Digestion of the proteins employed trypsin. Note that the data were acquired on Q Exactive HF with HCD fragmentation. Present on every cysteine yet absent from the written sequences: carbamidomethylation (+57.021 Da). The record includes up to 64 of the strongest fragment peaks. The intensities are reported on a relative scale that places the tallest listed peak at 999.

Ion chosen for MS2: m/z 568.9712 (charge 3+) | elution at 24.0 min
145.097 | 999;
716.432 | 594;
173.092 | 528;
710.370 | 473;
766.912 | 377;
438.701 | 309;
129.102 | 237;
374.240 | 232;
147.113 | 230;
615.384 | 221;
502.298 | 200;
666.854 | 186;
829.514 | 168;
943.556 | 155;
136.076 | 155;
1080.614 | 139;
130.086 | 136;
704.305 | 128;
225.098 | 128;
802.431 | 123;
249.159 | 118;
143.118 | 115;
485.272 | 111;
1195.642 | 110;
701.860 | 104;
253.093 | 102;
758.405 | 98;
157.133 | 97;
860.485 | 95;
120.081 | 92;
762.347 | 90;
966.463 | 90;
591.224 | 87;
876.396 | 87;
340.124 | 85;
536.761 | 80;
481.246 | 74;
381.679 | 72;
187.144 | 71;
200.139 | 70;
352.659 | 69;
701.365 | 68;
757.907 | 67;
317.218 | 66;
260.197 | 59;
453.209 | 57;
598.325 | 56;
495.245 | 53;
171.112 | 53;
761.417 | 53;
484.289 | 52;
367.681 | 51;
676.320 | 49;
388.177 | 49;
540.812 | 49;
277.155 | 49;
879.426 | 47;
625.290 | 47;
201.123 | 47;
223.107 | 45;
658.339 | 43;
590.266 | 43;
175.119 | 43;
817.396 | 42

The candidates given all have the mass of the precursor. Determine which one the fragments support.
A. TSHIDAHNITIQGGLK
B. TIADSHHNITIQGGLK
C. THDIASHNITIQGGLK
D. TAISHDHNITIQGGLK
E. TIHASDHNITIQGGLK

TAISHDHNITIQGGLK, candidate D. How many b and y ions does each candidate match? 18 for A, 19 for B, 18 for C, 24 for D and 20 for E.

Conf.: 0.99
Peak identities: {"129.102": "y1-H2O", "130.086": "y1-NH3", "143.118": "int. GL-CO", "145.097": "a2", "147.113": "y1", "171.112": "int. GL", "173.092": "b2", "201.123": "int. IS", "225.098": "int. SH", "253.093": "int. HD", "260.197": "y2", "317.218": "y3", "340.124": "int. SHD", "374.240": "y4", "381.679": "b7 2+", "438.701": "b8 2+", "453.209": "int. ISHD", "485.272": "y5-NH3", "495.245": "b9 2+", "502.298": "y5", "536.761": "b10-H2O 2+", "540.812": "y10 2+", "598.325": "y11 2+", "615.384": "y6", "625.290": "b6", "658.339": "y12-NH3 2+", "666.854": "y12 2+", "701.365": "y13-H2O 2+", "701.860": "y13-NH3 2+", "710.370": "y13 2+", "716.432": "y7", "757.907": "y14-H2O 2+", "758.405": "y14-NH3 2+", "762.347": "b7", "766.912": "y14 2+", "802.431": "y15 2+", "829.514": "y8", "876.396": "b8", "943.556": "y9", "1080.614": "y10", "1195.642": "y11"}